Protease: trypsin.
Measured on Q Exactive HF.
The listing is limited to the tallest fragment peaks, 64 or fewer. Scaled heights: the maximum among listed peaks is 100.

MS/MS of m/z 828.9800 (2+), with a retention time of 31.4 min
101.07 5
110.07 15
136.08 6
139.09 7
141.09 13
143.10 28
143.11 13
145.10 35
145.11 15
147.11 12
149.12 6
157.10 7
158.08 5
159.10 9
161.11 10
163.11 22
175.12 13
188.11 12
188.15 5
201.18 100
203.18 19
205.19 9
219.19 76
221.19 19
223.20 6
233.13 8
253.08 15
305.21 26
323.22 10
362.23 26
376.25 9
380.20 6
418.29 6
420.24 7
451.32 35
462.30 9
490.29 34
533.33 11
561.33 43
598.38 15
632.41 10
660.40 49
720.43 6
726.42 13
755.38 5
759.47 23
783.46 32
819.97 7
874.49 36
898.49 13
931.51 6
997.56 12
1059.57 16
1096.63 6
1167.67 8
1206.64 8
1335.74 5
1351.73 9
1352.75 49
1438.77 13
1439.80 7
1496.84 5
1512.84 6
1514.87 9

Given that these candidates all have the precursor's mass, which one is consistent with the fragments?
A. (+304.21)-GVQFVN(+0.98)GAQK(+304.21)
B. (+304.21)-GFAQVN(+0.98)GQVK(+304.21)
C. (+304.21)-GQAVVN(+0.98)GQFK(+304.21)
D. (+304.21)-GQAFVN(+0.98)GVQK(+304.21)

C.

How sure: 0.99
Explained peaks:
ion	m/z
y1 +K(+304.21)	451.32
y2 +F	598.38
y4 +GQ	783.46
y5 +N(+0.98)	898.49
y6 +V	997.56
y7 +V	1096.63
y8 +A	1167.67
b1 +(+304.21)-G	362.23
b2 +Q	490.29
b3 +A	561.33
b4 +V	660.40
b5 +V	759.47
b6 +N(+0.98)	874.49
b7 +G	931.51
b8 +Q	1059.57
b9 +F	1206.64
a2	462.30
a3	533.33
parent-H2O^2+	819.97
imm(Q)	101.07
intact tag	305.21